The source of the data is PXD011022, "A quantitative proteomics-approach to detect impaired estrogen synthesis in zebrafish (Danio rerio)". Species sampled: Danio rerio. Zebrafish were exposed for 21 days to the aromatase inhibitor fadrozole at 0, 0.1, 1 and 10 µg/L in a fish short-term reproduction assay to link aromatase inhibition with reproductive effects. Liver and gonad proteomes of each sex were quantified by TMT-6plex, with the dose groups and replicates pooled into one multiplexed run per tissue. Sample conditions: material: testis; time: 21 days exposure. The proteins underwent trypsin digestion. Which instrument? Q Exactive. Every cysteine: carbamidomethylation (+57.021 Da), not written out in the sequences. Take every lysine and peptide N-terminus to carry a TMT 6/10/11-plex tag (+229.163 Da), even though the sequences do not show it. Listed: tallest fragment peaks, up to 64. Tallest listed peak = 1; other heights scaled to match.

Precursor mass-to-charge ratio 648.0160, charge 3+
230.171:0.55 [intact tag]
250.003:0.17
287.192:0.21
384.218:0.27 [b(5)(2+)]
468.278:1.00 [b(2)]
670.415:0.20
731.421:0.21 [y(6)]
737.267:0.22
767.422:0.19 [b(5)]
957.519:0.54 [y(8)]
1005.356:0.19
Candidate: THIADFAPEVAWVTR, 0.90
Modifications: only the fixed ones
Molecular formula: C87[13C]4H137N22[15N]O24
Theoretical neutral mass: 1941.0311 Da
Intensity explained: 74%
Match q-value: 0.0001
Protein: Bifunctional glutamate/proline--tRNA ligase (eprs1, A0A8M3ARK1)
Position in protein: 1270-1284
Organism: Danio rerio